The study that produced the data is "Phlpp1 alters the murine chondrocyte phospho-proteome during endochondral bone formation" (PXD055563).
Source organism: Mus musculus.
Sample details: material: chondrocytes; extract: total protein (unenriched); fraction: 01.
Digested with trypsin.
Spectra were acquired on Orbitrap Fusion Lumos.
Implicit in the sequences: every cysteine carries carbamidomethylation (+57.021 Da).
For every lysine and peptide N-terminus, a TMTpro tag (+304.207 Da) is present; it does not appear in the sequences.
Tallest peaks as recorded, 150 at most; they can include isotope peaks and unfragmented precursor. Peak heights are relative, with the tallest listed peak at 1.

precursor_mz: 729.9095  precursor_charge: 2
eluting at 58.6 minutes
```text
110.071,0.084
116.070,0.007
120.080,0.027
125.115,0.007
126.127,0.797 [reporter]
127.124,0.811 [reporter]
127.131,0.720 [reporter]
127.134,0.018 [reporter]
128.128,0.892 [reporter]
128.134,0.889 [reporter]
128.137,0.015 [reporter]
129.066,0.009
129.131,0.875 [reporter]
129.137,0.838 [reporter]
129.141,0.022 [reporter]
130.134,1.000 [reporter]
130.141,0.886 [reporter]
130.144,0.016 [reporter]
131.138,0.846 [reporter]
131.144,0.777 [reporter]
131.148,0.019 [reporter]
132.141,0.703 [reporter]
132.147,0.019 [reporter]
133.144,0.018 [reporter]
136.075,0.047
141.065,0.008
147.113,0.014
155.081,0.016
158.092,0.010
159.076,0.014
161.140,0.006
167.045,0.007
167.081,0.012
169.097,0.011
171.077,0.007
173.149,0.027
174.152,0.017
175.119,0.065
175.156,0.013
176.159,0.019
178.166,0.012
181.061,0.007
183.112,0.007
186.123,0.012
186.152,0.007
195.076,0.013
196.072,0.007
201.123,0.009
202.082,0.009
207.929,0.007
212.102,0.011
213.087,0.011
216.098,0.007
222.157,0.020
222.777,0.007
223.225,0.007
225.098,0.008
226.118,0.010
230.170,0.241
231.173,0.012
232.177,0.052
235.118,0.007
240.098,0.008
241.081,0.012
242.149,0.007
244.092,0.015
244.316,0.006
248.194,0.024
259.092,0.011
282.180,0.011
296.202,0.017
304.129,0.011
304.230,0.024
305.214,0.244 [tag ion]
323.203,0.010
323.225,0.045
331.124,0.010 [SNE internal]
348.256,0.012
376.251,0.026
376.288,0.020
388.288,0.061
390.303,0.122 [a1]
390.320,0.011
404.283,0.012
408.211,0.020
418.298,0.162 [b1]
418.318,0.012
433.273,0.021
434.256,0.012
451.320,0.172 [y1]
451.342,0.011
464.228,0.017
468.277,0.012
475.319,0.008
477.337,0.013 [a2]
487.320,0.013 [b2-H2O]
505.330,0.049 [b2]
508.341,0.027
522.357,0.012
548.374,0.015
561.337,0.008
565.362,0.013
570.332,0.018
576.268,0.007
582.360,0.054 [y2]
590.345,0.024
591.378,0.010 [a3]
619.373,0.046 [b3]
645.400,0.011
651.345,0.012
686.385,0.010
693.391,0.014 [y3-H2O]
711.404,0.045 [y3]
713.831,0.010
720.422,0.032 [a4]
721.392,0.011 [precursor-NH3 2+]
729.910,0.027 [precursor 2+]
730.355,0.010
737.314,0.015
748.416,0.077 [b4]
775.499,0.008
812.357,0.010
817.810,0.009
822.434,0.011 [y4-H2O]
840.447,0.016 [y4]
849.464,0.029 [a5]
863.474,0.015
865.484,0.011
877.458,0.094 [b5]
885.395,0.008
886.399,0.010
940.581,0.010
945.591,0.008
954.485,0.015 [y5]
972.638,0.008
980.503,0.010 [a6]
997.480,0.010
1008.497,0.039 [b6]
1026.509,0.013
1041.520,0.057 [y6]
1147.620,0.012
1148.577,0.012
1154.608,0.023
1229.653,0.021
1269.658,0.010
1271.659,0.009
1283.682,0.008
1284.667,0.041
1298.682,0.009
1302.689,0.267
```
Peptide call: LSNEEMK - 0.99
PTMs: only the fixed ones; Theoretical neutral mass: 1457.8045 Da; Mass error: -0.0 ppm; Cleavages seen: 6 of 6; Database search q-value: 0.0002; Protein: Serine/threonine-protein kinase RIO3 (Riok3, Q9DBU3); Measured neutral mass: 1457.804 Da